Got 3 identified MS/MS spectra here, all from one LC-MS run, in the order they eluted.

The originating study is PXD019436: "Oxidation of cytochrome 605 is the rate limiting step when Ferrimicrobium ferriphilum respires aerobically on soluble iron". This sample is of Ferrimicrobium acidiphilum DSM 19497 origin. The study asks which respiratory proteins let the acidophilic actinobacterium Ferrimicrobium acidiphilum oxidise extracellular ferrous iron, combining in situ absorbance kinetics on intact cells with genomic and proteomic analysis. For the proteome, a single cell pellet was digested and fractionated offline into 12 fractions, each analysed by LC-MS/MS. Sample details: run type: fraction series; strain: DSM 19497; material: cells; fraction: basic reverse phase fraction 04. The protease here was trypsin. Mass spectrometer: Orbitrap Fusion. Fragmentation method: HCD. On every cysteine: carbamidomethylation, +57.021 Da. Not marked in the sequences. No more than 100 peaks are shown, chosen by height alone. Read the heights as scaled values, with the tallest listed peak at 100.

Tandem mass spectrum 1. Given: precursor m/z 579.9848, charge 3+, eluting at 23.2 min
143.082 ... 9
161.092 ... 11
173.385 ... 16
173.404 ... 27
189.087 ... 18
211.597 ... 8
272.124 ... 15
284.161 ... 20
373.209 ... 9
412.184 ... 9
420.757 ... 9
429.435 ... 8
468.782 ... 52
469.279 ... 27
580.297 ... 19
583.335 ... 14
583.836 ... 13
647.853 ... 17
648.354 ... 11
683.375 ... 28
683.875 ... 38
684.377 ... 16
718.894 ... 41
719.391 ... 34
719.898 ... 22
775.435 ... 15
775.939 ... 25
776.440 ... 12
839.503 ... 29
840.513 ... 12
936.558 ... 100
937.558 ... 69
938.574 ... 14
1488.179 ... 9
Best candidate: TSIAAEASAPPPEKVAAK
Reliability: 90%
Other contenders: nothing close
Elemental formula: C76H128N20O26
Theoretical neutral mass: 1736.9309 Da
Matched intensity: 85%
Bond coverage: 7 of 17
Species: Ferrimicrobium acidiphilum
Peak identities: 143.08 -> int AA | 161.09 -> a2 | 189.09 -> b2 | 272.12 -> int AAE | 284.16 -> b3-H2O | 373.21 -> b4 | 468.78 -> y9++ | 469.28 -> y9++ M+1 | 583.34 -> y12++ | 583.84 -> y12++ M+1 | 647.85 -> y13++ | 648.35 -> y13++ M+1 | 683.38 -> y14++ | 683.88 -> y14++ M+1 | 684.38 -> y14++ M+2 | 718.89 -> y15++ | 719.39 -> y15++ M+1 | 719.90 -> y15++ M+2 | 775.44 -> y16++ | 775.94 -> y16++ M+1 | 776.44 -> y16++ M+2 | 839.50 -> y8 | 840.51 -> y8 M+1 | 936.56 -> y9 | 937.56 -> y9 M+1

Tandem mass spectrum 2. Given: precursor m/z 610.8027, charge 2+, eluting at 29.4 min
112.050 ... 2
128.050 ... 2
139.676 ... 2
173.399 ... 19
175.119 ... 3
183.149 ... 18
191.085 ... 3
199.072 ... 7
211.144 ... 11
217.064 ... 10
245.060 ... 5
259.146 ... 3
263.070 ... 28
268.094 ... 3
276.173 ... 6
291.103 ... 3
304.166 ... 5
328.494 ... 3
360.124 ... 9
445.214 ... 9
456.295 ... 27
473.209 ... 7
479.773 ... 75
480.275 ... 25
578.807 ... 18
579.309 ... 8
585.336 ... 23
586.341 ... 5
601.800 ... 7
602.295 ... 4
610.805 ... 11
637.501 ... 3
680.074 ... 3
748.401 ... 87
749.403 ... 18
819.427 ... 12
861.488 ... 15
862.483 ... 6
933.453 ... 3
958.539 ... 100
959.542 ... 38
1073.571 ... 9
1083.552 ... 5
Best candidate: M[Oxidation]DPIYEPIAR
Reliability: 99%
Other contenders: nothing close
Elemental formula: C54H85N13O17S
Theoretical neutral mass: 1219.5907 Da
Matched intensity: 85%
Bond coverage: 7 of 9
Species: Ferrimicrobium acidiphilum
Peak identities: 175.12 -> y1 | 183.15 -> int PI-CO | 199.07 -> b2-CH4SO | 211.14 -> int PI | 245.06 -> b2-H2O | 263.07 -> b2 | 360.12 -> b3 | 445.21 -> a4 | 456.30 -> y4 | 473.21 -> b4 | 479.77 -> y8++ | 480.28 -> y8++ M+1 | 578.81 -> p-CH4SO++ | 579.31 -> p-CH4SO++ M+1 | 585.34 -> y5 | 586.34 -> y5 M+1 | 601.80 -> p-H2O++ | 610.81 -> p++ | 748.40 -> y6 | 749.40 -> y6 M+1 | 861.49 -> y7 | 958.54 -> y8 | 959.54 -> y8 M+1 | 1073.57 -> y9

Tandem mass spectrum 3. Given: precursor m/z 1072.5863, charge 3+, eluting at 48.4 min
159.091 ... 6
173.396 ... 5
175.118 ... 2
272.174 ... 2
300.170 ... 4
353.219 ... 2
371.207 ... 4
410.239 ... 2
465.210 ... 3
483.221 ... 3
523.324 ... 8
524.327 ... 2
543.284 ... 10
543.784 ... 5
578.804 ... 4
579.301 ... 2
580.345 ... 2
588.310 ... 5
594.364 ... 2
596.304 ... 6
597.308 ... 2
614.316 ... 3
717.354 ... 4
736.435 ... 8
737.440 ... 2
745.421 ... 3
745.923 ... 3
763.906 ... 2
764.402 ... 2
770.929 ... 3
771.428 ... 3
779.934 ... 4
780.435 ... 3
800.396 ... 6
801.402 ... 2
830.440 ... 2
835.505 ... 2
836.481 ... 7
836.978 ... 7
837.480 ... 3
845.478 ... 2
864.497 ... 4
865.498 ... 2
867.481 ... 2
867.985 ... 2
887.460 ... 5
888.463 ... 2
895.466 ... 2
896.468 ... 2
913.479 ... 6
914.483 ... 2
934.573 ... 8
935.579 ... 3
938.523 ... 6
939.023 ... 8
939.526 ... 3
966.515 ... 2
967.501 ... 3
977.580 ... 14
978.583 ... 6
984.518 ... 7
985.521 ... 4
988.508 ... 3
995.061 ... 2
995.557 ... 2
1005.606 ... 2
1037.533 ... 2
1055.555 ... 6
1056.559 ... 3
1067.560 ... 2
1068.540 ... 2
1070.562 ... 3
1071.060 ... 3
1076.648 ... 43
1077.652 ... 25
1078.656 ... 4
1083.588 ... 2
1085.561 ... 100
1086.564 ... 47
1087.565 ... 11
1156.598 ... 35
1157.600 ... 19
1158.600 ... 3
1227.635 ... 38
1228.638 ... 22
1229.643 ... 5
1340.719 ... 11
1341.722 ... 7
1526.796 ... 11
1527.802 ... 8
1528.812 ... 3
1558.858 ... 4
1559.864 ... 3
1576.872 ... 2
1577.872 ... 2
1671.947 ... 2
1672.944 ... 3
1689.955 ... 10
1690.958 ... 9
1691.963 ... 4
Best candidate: AAPIGIGGVQIVPTNTSIWLAAPTGLEGQLDR
Reliability: 99%
Other contenders: nothing close
Elemental formula: C144H235N39O44
Theoretical neutral mass: 3214.7350 Da
Matched intensity: 79%
Bond coverage: 20 of 31
Species: Ferrimicrobium acidiphilum
Peak identities: 159.09 -> immonium W | 175.12 -> y1 | 272.17 -> int IW-CO | 300.17 -> int IW | 353.22 -> b4 | 371.21 -> int WLA | 410.24 -> b5 | 523.32 -> b6 | 524.33 -> b6 M+1 | 543.28 -> y10++ | 543.78 -> y10++ M+1 | 578.80 -> y11++ | 579.30 -> y11++ M+1 | 580.35 -> b7 | 588.31 -> y5 | 614.32 -> y12++ | 717.35 -> y6 | 736.44 -> b9 | 737.44 -> b9 M+1 | 763.91 -> y14++ | 764.40 -> y14++ M+1 | 830.44 -> y7 | 864.50 -> b10 | 865.50 -> b10 M+1 | 887.46 -> y8 | 888.46 -> y8 M+1 | 977.58 -> b11 | 978.58 -> b11 M+1 | 988.51 -> y9 | 1067.56 -> y10-H2O | 1068.54 -> y10-NH3 | 1070.56 -> y20++ | 1071.06 -> y20++ M+1 | 1076.65 -> b12 | 1077.65 -> b12 M+1 | 1078.66 -> b12 M+2 | 1085.56 -> y10 | 1086.56 -> y10 M+1 | 1087.57 -> y10 M+2 | 1156.60 -> y11 | 1157.60 -> y11 M+1 | 1158.60 -> y11 M+2 | 1227.64 -> y12 | 1228.64 -> y12 M+1 | 1229.64 -> y12 M+2 | 1340.72 -> y13 | 1341.72 -> y13 M+1 | 1526.80 -> y14 | 1527.80 -> y14 M+1 | 1528.81 -> y14 M+2 | 1558.86 -> b17-H2O | 1559.86 -> b17-H2O M+1 | 1576.87 -> b17 | 1577.87 -> b17 M+1 | 1671.95 -> b18-H2O | 1672.94 -> b18-NH3 | 1689.96 -> b18 | 1690.96 -> b18 M+1 | 1691.96 -> b18 M+2